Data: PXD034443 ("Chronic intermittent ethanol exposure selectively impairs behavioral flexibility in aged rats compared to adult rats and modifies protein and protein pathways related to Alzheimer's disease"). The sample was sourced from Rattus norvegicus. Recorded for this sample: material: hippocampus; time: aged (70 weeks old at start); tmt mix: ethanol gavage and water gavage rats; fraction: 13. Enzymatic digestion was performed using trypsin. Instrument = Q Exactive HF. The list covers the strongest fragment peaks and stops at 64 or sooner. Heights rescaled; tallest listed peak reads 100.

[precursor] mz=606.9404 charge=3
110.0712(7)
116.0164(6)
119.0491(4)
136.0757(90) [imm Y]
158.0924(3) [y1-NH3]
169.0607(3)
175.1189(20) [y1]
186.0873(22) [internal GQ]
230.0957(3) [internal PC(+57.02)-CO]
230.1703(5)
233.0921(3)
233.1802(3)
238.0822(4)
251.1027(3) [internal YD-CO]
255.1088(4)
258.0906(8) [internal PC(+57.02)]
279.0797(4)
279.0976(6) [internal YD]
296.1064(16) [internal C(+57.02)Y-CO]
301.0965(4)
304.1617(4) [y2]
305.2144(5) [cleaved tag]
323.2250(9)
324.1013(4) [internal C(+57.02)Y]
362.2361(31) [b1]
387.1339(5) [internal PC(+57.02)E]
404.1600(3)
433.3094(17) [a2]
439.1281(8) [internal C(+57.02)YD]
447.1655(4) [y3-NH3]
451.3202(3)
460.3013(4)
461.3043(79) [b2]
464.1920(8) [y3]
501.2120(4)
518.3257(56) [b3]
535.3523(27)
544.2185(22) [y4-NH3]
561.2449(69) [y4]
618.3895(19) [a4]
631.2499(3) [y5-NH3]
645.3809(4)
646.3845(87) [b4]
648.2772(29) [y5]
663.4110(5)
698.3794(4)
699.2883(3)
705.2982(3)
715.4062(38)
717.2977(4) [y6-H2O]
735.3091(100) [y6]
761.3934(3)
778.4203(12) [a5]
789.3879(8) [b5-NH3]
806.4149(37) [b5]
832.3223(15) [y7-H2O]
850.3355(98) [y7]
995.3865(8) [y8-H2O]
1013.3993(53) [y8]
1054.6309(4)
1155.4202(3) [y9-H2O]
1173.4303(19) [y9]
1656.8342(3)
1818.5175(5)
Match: (+304.21)-GVGQC(+57.02)YDSSPC(+57.02)ER
Conf.: 0.99
Other possibilities: n/a
PTMs: a TMTpro tag on the N-terminus, carbamidomethylation on C5 and carbamidomethylation on C11
Formula: C67[13C]7H116N20[15N]2O27S2
Precursor error: -0.2 ppm
Explained intensity: 85%
Bonds covered: 12 of 12
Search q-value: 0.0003
Stretches of unproven order: none